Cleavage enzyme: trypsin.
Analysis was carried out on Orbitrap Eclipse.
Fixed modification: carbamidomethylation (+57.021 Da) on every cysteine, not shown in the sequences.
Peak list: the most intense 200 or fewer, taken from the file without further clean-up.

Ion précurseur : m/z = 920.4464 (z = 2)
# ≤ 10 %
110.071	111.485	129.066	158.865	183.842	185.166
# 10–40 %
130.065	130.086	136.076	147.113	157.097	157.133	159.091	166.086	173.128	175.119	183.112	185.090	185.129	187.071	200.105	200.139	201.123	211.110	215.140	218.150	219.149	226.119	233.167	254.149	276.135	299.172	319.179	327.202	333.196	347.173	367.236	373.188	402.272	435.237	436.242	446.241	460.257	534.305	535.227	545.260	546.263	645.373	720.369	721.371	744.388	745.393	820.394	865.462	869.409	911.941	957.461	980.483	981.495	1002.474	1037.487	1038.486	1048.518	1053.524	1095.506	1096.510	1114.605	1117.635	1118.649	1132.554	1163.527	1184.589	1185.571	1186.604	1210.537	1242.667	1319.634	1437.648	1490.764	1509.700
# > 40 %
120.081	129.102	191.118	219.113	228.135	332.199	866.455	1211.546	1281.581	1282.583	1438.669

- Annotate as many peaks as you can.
  y1 +K 147.113, y2 +A 218.150, y4 +AI 402.272, y6 +GW 645.373, y8 +GY 865.462, y9 +N[+0.9840] 980.483, y10 +D 1095.506, y11 +D 1210.537, y12 +A 1281.581, y14 +GV 1437.648, b2 +AF 219.113, b3 +I 332.199, b5 +AG 460.257, y1-H2O 129.102, y1-NH3 130.086, y2-H2O 200.139, y2-NH3 201.123, a2 191.118, precursor-NH3++ 911.941, int AGV 228.135, int AGVA 299.172, imm(F) 120.081, imm(Y) 136.076, imm(W) 159.091, y10 M+1 1096.510

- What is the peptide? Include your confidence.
  AFIAGVADDN[+0.9840]GYGWAIAK
Conf.: secure
Alternative assignments: nothing close

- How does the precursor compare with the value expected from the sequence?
  The theoretical m/z is 920.4492, which gives an error of -3.1 ppm.

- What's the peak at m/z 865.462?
  At m/z 865.462: y8, corresponding to the last 8 residues (GYGWAIAK), charge 1+.